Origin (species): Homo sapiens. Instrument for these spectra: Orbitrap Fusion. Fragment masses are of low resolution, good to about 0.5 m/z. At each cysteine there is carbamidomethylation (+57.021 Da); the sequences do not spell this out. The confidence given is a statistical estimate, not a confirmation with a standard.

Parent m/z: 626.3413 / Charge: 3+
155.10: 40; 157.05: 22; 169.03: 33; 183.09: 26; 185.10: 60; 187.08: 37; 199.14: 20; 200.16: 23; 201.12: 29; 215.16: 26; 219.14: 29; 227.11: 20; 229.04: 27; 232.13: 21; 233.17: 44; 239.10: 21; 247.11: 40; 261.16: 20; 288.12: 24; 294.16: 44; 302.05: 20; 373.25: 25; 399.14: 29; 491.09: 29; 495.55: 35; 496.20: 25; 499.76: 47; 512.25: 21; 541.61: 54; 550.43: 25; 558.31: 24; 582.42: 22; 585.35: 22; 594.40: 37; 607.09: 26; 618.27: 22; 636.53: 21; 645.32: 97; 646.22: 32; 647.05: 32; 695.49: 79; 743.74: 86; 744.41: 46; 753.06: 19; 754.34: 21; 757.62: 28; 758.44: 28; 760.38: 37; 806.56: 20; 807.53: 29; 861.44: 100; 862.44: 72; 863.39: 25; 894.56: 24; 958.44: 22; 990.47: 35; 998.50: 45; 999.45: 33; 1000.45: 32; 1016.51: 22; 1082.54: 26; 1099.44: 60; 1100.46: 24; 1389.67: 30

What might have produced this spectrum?
K(+8.01)QVMGLITHTDSPYIR(+10.01)
Estimated confidence: secure, 98%

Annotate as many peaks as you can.
185.10 [y1], 558.31 [y4], 645.32 [y5], 760.38 [y6], 861.44 [y7], 998.50 [y8], 499.76 [y8^2], 1099.44 [y9], 607.09 [y10^2], 757.62 [y13^2], 183.09 [b3^2], 1016.51 [b9], 373.25 [b10^3], 1082.54 [y9-NH3], 247.11 [b2-H2O], 550.43 [y9^2 or b10-H2O^2], 646.22 [y5+i], 999.45 [y8+i], 1100.46 [y9+i]